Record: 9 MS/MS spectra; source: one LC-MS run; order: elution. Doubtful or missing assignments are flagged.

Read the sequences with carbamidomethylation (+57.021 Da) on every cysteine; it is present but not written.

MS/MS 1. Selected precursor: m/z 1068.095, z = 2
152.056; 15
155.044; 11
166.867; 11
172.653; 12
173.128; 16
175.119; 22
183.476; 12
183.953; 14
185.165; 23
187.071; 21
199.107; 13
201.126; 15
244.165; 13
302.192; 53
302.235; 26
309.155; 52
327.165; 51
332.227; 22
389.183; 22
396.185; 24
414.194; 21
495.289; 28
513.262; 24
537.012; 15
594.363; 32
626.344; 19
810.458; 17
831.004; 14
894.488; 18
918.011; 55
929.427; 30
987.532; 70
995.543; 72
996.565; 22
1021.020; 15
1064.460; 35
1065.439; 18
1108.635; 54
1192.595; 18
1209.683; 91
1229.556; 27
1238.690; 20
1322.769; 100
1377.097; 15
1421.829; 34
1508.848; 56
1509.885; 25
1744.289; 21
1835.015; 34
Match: N(deam)AIPTQSVLTITSNVVYGKK with an M+1 precursor
Match confidence: 0.90
Could also be: nothing close
Peak annotations:
187.071 → b2
199.107 → internal PT
309.155 → internal PTQ-H2O
327.165 → internal PTQ
332.227 → y3
414.194 → internal PTQS
495.289 → y4
513.262 → internal PTQSV
594.363 → y5
626.344 → internal PTQSVL
810.458 → y15-NH3^2
894.488 → y8
918.011 → y17^2
995.543 → y9
1108.635 → y10
1209.683 → y11
1322.769 → y12
1421.829 → y13
1508.848 → y14
1835.015 → y17

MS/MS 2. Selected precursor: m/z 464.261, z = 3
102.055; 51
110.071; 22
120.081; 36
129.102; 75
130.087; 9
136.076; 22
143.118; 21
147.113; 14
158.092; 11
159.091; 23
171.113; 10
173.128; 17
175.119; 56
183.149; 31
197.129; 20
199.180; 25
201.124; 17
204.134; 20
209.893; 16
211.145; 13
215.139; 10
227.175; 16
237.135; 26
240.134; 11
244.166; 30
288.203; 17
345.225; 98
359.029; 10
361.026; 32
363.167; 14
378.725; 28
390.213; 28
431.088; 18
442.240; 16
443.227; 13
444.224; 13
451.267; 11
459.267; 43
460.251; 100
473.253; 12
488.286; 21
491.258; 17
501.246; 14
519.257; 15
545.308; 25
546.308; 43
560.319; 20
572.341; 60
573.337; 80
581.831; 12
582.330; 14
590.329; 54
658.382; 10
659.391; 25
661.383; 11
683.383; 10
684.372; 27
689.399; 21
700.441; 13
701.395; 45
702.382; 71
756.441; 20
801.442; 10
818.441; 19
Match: VKGGFTVELN(deam)GIR
Match confidence: 0.95
Could also be: nothing close
Peak annotations:
102.055 → E immonium
120.081 → F immonium
158.092 → y1-NH3
175.119 → y1
211.145 → b2-NH3
288.203 → y2
345.225 → y3
363.167 → internal GGFT
390.213 → internal KGGF
442.240 → y4-H2O
443.227 → y4-NH3
460.251 → y4
573.337 → y5
590.329 → b6
684.372 → y6-H2O
689.399 → b7
702.382 → y6
801.442 → y7
818.441 → b8

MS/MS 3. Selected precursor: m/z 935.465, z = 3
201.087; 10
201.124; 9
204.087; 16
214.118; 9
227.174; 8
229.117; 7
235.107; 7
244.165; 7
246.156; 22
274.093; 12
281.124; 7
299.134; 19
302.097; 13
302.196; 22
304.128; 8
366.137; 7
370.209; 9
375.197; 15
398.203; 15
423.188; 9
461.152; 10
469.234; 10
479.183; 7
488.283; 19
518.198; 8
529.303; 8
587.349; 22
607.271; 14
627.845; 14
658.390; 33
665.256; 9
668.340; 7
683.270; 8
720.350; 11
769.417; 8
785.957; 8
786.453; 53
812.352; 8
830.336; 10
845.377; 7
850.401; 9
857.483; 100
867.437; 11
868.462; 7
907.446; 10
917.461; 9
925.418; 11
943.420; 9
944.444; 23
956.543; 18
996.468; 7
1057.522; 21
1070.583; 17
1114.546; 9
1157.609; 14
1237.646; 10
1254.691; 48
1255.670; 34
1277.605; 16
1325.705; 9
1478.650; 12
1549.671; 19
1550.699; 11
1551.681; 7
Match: ASYSMEFLKYDDAPNNVAQAVIEAR with an M+2 precursor
Match confidence: 0.80
Could also be: ASYSMEFLKYDDAPN(deam)NVAQAVIEAR with an M+1 precursor (0.05)
The 1 Da shift has two readings: isotope or deamidation.
Peak annotations, taking the likeliest candidate:
246.156 → y2
302.097 → internal DDA
304.128 → b3-H2O
370.209 → internal VAQA
375.197 → y3
488.283 → y4
587.349 → y5
658.390 → y6
769.417 → y7-NH3
786.453 → y7
857.483 → y8
956.543 → y9
1057.522 → b9
1070.583 → y10

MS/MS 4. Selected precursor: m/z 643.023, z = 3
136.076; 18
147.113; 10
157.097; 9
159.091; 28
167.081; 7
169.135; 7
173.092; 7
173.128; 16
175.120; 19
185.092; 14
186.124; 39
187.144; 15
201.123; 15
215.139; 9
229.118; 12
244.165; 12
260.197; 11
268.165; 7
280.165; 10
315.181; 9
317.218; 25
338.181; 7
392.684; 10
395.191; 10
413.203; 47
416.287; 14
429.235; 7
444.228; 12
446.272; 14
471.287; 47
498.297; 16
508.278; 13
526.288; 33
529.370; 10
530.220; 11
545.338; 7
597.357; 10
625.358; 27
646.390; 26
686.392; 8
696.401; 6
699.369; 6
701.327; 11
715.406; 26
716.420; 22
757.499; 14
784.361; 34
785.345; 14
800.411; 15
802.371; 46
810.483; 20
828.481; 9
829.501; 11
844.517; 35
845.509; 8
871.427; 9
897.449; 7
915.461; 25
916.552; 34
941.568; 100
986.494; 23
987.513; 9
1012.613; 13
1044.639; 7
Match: unknown

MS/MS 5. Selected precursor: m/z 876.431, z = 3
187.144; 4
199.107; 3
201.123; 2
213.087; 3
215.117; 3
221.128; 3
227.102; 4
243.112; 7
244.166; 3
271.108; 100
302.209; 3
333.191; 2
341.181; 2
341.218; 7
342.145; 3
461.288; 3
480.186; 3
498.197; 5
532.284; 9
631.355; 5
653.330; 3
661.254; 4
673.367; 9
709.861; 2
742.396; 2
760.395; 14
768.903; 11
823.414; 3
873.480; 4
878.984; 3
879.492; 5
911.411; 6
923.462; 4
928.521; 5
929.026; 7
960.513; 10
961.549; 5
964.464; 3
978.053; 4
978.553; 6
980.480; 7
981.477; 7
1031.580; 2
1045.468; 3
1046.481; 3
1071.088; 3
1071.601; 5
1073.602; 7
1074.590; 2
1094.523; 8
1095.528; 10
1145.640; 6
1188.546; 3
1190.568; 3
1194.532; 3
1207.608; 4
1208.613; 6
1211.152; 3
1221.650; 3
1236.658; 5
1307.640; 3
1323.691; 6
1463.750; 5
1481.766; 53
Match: AAPETAIANAYDMVINGYEVGGGSVR with an M+2 precursor
Match confidence: 0.90
Could also be: nothing close
Peak annotations:
532.284 → y6
631.355 → y7
760.395 → y8
923.462 → y9
980.480 → y10
981.477 → y10 13C
1094.523 → y11
1095.528 → y11 13C
1188.546 → b12
1207.608 → y12
1208.613 → y12 13C

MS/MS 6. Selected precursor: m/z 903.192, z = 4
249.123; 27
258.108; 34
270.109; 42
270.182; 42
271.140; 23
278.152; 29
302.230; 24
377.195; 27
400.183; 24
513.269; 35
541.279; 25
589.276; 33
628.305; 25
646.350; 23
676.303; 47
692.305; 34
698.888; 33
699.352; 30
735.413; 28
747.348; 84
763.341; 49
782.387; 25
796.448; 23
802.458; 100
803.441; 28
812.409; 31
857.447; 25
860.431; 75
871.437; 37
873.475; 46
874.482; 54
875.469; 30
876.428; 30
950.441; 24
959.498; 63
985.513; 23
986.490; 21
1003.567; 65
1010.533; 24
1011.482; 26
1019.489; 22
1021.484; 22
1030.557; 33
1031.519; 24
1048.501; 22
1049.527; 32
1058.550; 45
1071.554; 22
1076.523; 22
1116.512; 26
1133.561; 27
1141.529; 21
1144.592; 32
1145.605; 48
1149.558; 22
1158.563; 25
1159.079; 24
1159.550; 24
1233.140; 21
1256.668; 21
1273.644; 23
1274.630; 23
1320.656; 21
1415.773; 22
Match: AAGAELVGMEDLADQIKKGEM(ox)NFDVVIASPDAMR with an M+2 precursor
Match confidence: 0.50
Could also be: AAGAELVGM(ox)EDLADQIKKGEMNFDVVIASPDAMR with an M+2 precursor (0.35); none of these (0.15)
The fragments leave the site open.
Peak annotations, taking the likeliest candidate:
258.108 → internal GAE
270.182 → internal LVG
271.140 → b4
377.195 → y3
400.183 → b5
513.269 → b6
589.276 → y5
676.303 → y6
747.348 → y7
782.387 → b9-H2O
860.431 → y8
959.498 → y9
1058.550 → y10
1273.644 → y23-H2O^2
1320.656 → y12

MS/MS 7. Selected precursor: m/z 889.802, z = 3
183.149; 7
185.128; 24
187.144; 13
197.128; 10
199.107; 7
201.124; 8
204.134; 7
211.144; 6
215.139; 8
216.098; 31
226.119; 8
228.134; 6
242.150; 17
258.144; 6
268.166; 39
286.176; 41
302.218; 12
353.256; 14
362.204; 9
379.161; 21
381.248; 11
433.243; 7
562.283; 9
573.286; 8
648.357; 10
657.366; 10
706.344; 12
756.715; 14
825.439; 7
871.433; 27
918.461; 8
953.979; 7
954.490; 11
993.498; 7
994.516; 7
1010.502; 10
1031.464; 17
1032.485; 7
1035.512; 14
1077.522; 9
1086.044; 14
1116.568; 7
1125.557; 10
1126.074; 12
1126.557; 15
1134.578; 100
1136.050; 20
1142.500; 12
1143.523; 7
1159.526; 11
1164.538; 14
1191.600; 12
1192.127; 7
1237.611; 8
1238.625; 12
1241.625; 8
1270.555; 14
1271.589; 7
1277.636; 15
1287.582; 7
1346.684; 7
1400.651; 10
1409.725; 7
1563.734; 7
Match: LATLPTYEEAIARLMATMKEASAGK with an M+1 precursor
Match confidence: 0.99
Could also be: nothing close
Peak annotations:
183.149 → internal LP-CO
185.128 → b2
187.144 → internal TL-CO
197.128 → internal TL-H2O
199.107 → internal PT
204.134 → y2
211.144 → internal LP
215.139 → internal TL
216.098 → internal SAG
258.144 → y3-NH3
268.166 → b3-H2O
286.176 → b3
362.204 → y4
381.248 → b4-H2O
433.243 → y5
562.283 → y6
953.979 → y18^2
993.498 → y10
1035.512 → y19^2
1077.522 → y20-NH3^2
1086.044 → y20^2
1125.557 → y21-H2O^2
1126.074 → y21-NH3^2
1134.578 → y21^2
1237.611 → y12
1238.625 → y12 13C
1241.625 → y23^2

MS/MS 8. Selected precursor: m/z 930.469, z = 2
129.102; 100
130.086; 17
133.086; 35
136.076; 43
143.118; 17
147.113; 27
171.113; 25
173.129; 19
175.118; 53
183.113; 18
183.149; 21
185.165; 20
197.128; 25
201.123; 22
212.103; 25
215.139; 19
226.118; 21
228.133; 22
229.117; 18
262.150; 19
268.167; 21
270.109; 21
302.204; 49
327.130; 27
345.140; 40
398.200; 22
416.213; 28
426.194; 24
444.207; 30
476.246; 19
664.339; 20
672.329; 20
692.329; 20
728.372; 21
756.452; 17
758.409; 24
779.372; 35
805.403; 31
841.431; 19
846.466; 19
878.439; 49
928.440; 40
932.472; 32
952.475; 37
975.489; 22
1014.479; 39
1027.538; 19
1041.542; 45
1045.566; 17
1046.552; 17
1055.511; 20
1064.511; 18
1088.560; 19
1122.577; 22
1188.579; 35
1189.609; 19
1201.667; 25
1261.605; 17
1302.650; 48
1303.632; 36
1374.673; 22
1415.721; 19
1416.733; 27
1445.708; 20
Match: ALVEANGDIELAIENMR with an M+2 precursor
Match confidence: 0.45
Could also be: none of these (0.55)
Peak annotations:
175.118 → y1
779.372 → y14-NH3^2
846.466 → y7
975.489 → y8
1088.560 → y9
1374.673 → y12
1445.708 → y13

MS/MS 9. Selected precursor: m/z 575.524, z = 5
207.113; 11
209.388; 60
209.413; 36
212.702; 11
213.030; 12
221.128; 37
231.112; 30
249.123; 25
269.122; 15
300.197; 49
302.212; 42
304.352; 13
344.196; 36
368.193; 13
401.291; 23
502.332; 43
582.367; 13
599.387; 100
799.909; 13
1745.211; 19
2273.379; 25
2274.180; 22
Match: FTIAASFGNVHGVYKPGNVVLTPTILR with an M+2 precursor
Match confidence: 0.55
Could also be: none of these (0.45)
Peak annotations:
221.128 → a2
231.112 → b2-H2O
249.123 → b2
269.122 → internal PGN
300.197 → y5^2
344.196 → b3-H2O
368.193 → internal PGNV
401.291 → y3
502.332 → y4
599.387 → y5

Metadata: The digesting enzyme was trypsin. The instrument in this experiment was Q Exactive HF; ions were fragmented by HCD.